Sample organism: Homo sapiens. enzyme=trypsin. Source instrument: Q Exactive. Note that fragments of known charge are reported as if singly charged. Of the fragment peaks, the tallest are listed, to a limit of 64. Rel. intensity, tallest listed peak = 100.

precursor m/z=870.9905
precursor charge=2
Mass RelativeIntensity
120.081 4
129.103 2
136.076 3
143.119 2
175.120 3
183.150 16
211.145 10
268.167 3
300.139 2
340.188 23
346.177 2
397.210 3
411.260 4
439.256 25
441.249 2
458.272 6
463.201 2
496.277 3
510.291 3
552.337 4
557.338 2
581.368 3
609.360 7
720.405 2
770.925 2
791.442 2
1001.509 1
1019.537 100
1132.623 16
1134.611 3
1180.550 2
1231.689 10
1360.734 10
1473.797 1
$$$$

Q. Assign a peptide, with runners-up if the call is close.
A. GIPIEVIPMAYVPVSR [almost certain]

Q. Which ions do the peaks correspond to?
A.
1019.537  y9
439.256  internal PIEV
340.188  internal PIE
1132.623  y10
183.150  internal IP-CO
211.145  internal IP
1231.689  y11
1360.734  y12
609.360  b6
458.272  y4
552.337  internal PIEVI
175.120  y1
268.167  b3
581.368  a6
510.291  b5
136.076  imm(Y)
300.139  internal PMA
791.442  y7
441.249  y4-NH3
720.405  y6
143.119  a2
463.201  internal PMAY
557.338  y5

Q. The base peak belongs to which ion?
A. It is y9 at m/z 1019.537: the last 9 residues (PMAYVPVSR), charge 1+.

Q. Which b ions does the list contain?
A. b3, b5 and b6.